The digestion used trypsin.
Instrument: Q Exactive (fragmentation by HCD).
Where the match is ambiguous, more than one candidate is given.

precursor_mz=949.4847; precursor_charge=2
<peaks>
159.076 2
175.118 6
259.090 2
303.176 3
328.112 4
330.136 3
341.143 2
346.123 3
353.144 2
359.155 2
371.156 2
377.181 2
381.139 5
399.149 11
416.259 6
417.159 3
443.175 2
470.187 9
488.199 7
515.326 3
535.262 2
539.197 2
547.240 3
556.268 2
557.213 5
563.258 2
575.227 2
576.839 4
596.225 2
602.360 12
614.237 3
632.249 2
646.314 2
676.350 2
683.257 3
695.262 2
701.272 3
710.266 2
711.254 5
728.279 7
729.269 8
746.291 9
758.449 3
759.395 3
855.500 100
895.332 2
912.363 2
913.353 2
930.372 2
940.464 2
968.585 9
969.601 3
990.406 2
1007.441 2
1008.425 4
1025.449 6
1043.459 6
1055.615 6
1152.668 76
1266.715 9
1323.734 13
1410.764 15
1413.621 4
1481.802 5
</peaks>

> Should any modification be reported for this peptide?
No modification to report.

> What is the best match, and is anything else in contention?
EESAASGNPSLPGVSVLQR - 99%

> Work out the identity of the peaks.
y8 (855.500); y11 (1152.668); y14 (1410.764); y13 (1323.734); y5 (602.360); b4-H2O (399.149); b5-H2O (470.187); y12 (1266.715); b8 (746.291); y9 (968.585); b8-NH3 (729.269); b5 (488.199); b8-H2O (728.279); b11 (1043.459); y1 (175.118); y3 (416.259); b11-H2O (1025.449); y10 (1055.615); b6-H2O (557.213); y15 (1481.802); b3-H2O (328.112); y11++ (576.839); y2 (303.176); b7-H2O (614.237); b4 (417.159); y7 (758.449); y4 (515.326); b3 (346.123); b6 (575.227); b10-H2O (912.363); b7 (632.249); b2 (259.090); internal SA (159.076); b10-NH3 (913.353); b10 (930.372); internal ESAA (359.155)

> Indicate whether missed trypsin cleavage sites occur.
Zero missed sites.